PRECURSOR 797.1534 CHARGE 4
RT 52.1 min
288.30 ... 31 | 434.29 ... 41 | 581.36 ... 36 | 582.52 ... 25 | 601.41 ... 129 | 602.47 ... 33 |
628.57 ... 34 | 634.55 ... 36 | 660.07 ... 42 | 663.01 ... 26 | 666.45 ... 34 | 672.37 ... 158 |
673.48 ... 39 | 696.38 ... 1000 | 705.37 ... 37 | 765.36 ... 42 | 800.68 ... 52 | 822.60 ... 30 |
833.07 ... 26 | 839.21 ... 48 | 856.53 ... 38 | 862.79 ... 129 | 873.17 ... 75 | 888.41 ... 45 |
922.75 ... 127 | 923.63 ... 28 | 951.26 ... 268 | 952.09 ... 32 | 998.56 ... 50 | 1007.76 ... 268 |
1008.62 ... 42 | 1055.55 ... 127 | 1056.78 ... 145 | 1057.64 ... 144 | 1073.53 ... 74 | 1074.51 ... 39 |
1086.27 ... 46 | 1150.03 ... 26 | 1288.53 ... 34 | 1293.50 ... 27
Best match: [iTRAQ8plex]-ETAEQDRPSPNNTVGLVGQTDAPEVTR (prob. 90%)
Modifications: an iTRAQ 8-plex tag on the N-terminus; Molecular formula: C125[13C]7H217N40[15N]O50; Mass error: -1.8 ppm; Explained intensity: 47%; Bond coverage: 12 of 26; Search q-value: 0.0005; Measured neutral mass: 3184.584 Da; Order not shown by the fragments: T2-S9, P10-N11, G18-Q19, T20-D21, P23-R27
Interpreted peaks:
* 601.41 = y5
* 672.37 = y6
* 888.41 = y8
* 1073.53 = y10
* 434.29 = b1
* 660.07 = b9²⁺
* 765.36 = b11²⁺
* 822.60 = b12²⁺
* 873.17 = b13²⁺
* 922.75 = b14²⁺
* 951.26 = b15²⁺
* 1007.76 = b16²⁺
* 1056.78 = b17²⁺
* 1055.55 = y10-H2O
* 663.01 = y13-H2O²⁺
* 602.47 = y5 isotope
* 673.48 = y6 isotope
* 1074.51 = y10 isotope

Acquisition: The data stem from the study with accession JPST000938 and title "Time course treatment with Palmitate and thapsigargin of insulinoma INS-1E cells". Sample: Rattus rattus. Experimental condition: material: INS-1E insulinoma cells; strain: INS-1E. The proteins were cleaved with trypsin. MS2 spectra: CID, acquired on LTQ Orbitrap Velos. The fragment scans are low resolution (about ±0.5 m/z).